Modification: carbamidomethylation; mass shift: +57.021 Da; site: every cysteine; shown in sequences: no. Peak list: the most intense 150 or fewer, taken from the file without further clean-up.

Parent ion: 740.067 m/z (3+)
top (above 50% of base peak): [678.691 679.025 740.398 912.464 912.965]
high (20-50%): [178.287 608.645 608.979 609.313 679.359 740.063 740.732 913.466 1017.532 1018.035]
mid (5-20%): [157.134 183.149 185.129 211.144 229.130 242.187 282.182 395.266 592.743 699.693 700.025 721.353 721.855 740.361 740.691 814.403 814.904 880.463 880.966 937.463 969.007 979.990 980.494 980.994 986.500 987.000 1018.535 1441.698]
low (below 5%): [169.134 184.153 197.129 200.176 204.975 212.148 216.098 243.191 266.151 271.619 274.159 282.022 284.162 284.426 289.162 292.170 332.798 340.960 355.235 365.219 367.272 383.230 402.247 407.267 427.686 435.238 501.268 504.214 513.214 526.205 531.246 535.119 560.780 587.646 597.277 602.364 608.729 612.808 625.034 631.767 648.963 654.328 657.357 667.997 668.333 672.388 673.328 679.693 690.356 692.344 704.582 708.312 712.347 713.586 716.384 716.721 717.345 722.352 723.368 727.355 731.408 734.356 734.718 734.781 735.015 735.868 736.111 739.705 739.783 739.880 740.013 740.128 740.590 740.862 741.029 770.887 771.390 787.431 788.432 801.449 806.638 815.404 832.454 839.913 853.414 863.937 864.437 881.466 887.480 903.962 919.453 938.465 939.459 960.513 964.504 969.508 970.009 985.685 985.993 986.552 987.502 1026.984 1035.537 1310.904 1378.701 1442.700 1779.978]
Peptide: ALPLPVSVPSHCALM(ox)KPAADK
Certainty: 0.99
Modifications: oxidation on M15; Molecular formula: C98H164N26O28S2; Calculated monoisotopic mass: 2217.1650 Da; Intensity explained: 62%; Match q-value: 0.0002; Protein match: Malonyl CoA-acyl carrier protein transacylase (fabD, Q8X8I7); Residues: 191-211
Peak annotations: a2 (157.134); b2 (185.129); int. PVS-H2O (266.151); b3 (282.182); int. PVS (284.162); a4 (367.272); int. PVSV (383.230); b4 (395.266); int. PLPV (407.267); y5 (501.268); y10^2 (560.780); y19^3 (678.691); y19^3 iso1 (679.025); y19^3 iso2 (679.359); y19^3 iso3 (679.693); y13-H2O^2 (712.347); y20^3 (716.384); y20^3 iso1 (716.721); y13^2 (721.353); y13^2 iso1 (721.855); y13^2 iso2 (722.352); parent^3 (740.063); parent^3 iso1 (740.398); parent^3 iso2 (740.732); y14^2 (770.887); y15^2 (814.403); y15^2 iso1 (814.904); y15^2 iso2 (815.404); y16^2 (863.937); y16^2 iso1 (864.437); y17-CH4SO^2 (880.463); y17-CH4SO^2 iso1 (880.966); y17-CH4SO^2 iso2 (881.466); y17^2 (912.464); y17^2 iso1 (912.965); y17^2 iso2 (913.466); y9 (960.513); y18^2 (969.007); y18^2 iso1 (969.508); y18^2 iso2 (970.009); y19^2 (1017.532); y19^2 iso1 (1018.035); y19^2 iso2 (1018.535); y13 (1441.698); y13 iso1 (1442.700)

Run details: organism=Escherichia coli. Conditions of this sample: fraction: peptide SEC fraction 8. Proteolysis was carried out with trypsin. Setup: Orbitrap Fusion Lumos, HCD.